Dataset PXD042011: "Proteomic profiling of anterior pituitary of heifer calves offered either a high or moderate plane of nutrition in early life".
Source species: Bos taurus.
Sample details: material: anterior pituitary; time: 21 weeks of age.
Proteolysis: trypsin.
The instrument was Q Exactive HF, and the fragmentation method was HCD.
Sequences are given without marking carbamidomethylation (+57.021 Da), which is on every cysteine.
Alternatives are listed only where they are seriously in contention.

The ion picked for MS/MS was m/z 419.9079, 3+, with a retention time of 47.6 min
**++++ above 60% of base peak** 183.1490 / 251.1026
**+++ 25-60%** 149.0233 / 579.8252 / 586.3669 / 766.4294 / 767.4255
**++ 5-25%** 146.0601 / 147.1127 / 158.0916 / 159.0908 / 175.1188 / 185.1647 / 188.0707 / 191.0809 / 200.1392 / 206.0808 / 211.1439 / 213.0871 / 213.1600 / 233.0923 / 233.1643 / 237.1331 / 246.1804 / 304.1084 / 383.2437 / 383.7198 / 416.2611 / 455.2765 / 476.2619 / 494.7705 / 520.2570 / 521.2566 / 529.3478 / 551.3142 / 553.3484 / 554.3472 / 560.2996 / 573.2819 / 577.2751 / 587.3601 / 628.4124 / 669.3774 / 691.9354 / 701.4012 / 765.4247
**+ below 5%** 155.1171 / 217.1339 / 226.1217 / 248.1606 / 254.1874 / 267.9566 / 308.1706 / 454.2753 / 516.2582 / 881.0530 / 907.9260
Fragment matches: y1 +R (175.1188), y3 +QI (416.2611), y4 +I (529.3478), y5 +G (586.3669), y6 +N[Deamidated] (701.4012), y8²⁺ +MR (494.7705), y9²⁺ +L (551.3142), y10²⁺ +G (579.8252), y1-NH3 (158.0916)
Leading candidate: VGLMRN[Deamidated]GIQIR
Reliability: 0.98
Other contenders: none close
Calculated monoisotopic mass: 1256.7023 Da
Error: -0.4 ppm
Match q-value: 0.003
Stretches of unproven order: M4-R5, Q9-I10